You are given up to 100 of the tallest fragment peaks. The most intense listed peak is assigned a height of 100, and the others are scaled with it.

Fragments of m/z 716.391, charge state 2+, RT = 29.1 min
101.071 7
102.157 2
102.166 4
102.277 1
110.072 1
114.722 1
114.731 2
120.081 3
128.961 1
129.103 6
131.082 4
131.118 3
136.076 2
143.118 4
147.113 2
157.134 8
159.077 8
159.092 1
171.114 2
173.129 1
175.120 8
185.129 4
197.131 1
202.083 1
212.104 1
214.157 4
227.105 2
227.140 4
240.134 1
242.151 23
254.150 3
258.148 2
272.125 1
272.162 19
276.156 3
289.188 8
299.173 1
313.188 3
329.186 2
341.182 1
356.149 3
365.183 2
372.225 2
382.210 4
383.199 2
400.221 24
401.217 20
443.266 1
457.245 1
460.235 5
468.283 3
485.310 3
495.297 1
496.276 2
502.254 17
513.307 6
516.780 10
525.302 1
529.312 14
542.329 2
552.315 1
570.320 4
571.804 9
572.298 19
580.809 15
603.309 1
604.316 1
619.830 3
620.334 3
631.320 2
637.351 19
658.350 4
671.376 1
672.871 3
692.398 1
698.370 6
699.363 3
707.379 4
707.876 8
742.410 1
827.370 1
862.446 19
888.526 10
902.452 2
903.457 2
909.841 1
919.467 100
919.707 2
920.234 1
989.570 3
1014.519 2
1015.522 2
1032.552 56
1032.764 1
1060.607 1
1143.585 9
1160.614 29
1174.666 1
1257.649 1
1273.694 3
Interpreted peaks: {"y8": 919.467, "y9": 1032.552, "y10": 1160.614, "b4": 400.221, "int. IQ": 242.151, "y3": 401.217, "b3": 272.162, "y7": 862.446, "y11++": 637.351, "y10-NH3++": 572.298, "y10++": 580.809, "y4": 529.312, "y9++": 516.780, "y10-H2O++": 571.804, "y10-NH3": 1143.585, "y1": 175.120, "precursor-NH3++": 707.876, "b2": 159.077, "int. AI-CO": 157.134, "imm(Q)": 101.071, "b5": 513.307, "y8++": 460.235, "int. IQ-CO": 214.157, "b4-H2O": 382.210, "y5": 658.350, "a2": 131.082, "int. AI": 185.129, "int. LG-CO": 143.118, "precursor-H2O++": 707.379, "a5": 485.310, "imm(F)": 120.081, "y11": 1273.694, "y12++": 672.871, "int. AIQ": 313.188, "b3-H2O": 254.150, "b5-NH3": 496.276, "int. LG": 171.114, "a4": 372.225, "int. EK": 258.148, "b9": 903.457, "y9-NH3": 1015.522, "int. PE": 227.105, "b5-H2O": 495.297, "int. QLG": 299.173, "b12": 1257.649, "int. EK-H2O": 240.134, "b6-H2O": 552.315}
Sequences that fit:
1. SAIQLGFGEKPER (90%)
Mods: none
Chemical formula: C63H102N18O20
Calculated monoisotopic mass: 1430.7518 Da
Intensity explained: 79%
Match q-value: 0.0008
Protein match: Large ribosomal subunit protein uL3 (rplC, A0A1M6G7L0)
Neutral mass: 1430.767 Da
Residues whose order the peaks leave open: F7-G8, P11-E12

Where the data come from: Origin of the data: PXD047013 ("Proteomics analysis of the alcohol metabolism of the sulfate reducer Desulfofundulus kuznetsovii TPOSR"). In terms of species, the sample is from Desulfofundulus sp. TPOSR. Conditions of this sample: strain: TPOSR (DSM 110707); genome: GCF_011393055.1; material: cells; treatment: lactate (20 mM) as electron donor; time: mid-exponential phase. Protein cleavage by trypsin. Setup: Orbitrap Exploris 480, HCD.